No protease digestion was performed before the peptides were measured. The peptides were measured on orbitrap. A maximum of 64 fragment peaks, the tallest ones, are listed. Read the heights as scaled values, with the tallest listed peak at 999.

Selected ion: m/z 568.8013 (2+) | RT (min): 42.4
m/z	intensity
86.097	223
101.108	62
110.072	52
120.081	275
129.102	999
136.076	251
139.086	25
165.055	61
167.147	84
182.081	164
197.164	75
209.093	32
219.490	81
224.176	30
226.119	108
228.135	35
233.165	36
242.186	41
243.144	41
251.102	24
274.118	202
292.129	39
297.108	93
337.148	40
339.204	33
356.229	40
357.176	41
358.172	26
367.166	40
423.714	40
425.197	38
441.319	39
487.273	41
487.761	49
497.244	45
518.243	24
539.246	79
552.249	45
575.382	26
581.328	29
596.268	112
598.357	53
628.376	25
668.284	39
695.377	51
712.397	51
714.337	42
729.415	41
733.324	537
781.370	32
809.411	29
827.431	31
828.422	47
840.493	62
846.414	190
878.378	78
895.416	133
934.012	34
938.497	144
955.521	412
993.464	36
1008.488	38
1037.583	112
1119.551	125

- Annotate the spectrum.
  86.097 Imm-L/I, 101.108 a1+, 136.076 Imm-Y, 182.081 y1+, 224.176 b2-H2O+, 242.186 b2+, 297.108 y2+, 339.204 b3-NH3+, 356.229 b3+, 357.176 NLE internal, 358.172 NKD internal, 425.197 y3+, 539.246 y4+, 581.328 b5-NH3+, 598.357 b5+, 668.284 y5+, 695.377 b6-NH3+, 712.397 b6+, 781.370 y6+, 840.493 b7+, 878.378 y7-NH3+, 895.416 y7+, 938.497 b8-NH3+, 955.521 b8+, 1008.488 y8+

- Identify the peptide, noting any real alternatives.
  KLNLENKDY
ID confidence: almost certain

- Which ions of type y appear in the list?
  y1, y2, y3, y4, y5, y6, y7 and y8.

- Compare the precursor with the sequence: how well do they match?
  Theory gives m/z 568.8009; the error is then +0.6 ppm.

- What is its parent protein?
  Bifunctional glutamate/proline--tRNA ligase (EPRS1, P07814), residues 593 to 601.

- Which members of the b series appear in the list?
  b2, b3, b5, b6, b7 and b8.